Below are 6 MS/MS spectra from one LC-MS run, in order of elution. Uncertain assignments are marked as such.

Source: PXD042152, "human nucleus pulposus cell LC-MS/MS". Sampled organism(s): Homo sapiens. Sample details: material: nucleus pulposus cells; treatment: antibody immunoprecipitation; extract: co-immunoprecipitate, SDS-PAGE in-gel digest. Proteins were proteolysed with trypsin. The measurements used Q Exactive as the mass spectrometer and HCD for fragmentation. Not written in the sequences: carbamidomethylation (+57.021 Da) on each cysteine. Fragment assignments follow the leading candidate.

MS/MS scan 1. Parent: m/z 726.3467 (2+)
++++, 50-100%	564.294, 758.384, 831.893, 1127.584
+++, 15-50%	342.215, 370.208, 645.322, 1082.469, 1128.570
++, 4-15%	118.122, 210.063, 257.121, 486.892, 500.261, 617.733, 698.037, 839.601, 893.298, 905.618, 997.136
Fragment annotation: no assignments
Sequence: no confident match

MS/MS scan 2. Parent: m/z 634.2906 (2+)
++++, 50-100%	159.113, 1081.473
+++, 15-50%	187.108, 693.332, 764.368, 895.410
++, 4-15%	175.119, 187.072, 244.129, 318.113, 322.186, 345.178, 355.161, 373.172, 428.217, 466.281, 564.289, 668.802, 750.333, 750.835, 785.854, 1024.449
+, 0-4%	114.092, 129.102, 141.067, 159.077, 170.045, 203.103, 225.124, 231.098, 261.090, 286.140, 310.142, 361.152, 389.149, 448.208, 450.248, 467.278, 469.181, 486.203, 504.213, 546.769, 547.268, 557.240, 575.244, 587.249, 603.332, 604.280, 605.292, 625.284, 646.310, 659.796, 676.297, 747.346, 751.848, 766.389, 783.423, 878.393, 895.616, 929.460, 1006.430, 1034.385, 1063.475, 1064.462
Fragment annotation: no assignments
Sequence: unidentified

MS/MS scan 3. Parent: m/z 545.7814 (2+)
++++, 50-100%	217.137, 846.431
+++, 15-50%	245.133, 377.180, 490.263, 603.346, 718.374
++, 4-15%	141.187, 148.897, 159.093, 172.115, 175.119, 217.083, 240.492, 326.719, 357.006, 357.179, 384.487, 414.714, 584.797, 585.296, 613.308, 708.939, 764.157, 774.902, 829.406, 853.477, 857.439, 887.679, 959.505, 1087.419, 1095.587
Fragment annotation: 175.119 is y1, 377.180 is y3, 490.263 is y4, 603.346 is y5, 718.374 is y6, 846.431 is y7, 245.133 is b2, 829.406 is y7-NH3, 414.714 is y7-H2O++, 217.137 is a2, 357.179 is LQD internal
Sequence: MLQDLLSDR (99%)
Precursor error: -0.5 ppm | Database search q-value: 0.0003 | Stretches of unproven order: M1-L2, S7-D8

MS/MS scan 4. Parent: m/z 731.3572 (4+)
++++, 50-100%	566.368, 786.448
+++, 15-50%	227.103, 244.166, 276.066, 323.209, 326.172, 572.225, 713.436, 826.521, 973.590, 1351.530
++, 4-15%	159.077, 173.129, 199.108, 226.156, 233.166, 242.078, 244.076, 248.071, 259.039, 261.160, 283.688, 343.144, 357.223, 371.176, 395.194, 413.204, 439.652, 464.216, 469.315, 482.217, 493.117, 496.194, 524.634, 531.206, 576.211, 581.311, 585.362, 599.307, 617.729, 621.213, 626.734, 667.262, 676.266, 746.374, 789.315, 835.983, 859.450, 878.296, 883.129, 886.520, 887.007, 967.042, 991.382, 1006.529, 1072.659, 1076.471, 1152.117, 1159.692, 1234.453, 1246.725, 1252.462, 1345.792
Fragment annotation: 244.166 is y2, 469.315 is y4, 566.368 is y5, 283.688 is y5++, 713.436 is y6, 357.223 is y6++, 826.521 is y7, 973.590 is y8, 1072.659 is y9, 1159.692 is y10, 1246.725 is y11, 1345.792 is y12, 786.448 is y14++, 524.634 is y14+++, 835.983 is y15++, 883.129 is y23+++, 276.066 is b2, 493.117 is b4, 621.213 is b5, 878.296 is b7, 439.652 is b7++, 991.382 is b8, 496.194 is b8++, 576.211 is b9++, 1252.462 is b10, 626.734 is b10++, 1351.530 is b11, 676.266 is b11++, 789.315 is b13++, 226.156 is y2-H2O, 1234.453 is b10-H2O, 617.729 is b10-H2O++, 667.262 is b11-H2O++, 248.071 is a2, 199.108 is PE-CO internal, 227.103 is PE internal, 233.166 is FI-CO internal, 261.160 is FI internal, 323.209 is PPK internal, 326.172 is VPE internal, 371.176 is PCI internal, 413.204 is PEVS internal, 531.206 is PCIC internal, 599.307 is PEVSSV internal
Sequence: DCGCKPCICTVPEVSSVFIFPPKPK (99%)
Precursor error: +1.7 ppm | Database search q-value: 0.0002 | Stretches of unproven order: D1-C2, G3-C4, P6-C7, P12-E13, P22-K23, P24-K25

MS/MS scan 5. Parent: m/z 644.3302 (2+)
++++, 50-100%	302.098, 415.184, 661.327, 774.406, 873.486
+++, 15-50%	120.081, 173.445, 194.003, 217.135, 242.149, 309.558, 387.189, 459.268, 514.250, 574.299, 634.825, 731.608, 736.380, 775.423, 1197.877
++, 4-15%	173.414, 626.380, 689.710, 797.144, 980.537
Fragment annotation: no assignments
Sequence: no confident match

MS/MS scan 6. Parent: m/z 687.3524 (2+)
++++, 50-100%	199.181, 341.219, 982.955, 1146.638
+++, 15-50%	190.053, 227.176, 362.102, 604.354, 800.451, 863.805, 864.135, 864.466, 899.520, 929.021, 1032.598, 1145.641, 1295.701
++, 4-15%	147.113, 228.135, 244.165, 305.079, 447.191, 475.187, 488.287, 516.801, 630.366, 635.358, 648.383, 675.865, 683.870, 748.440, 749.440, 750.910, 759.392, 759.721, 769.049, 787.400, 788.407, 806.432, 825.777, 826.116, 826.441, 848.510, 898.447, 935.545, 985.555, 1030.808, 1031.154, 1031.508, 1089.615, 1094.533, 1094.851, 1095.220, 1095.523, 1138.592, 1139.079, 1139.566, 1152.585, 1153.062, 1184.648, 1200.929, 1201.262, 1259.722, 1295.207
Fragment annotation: 147.113 is y1, 800.451 is y8, 899.520 is y9, 1184.648 is y12, 190.053 is b1, 305.079 is b2, 362.102 is b3, 475.187 is b4, 447.191 is a4
Sequence: (ac)-M(ox)DGIVPDIAVGTK (90%)
Precursor error: -0.4 ppm | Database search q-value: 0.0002 | Stretches of unproven order: P6-T12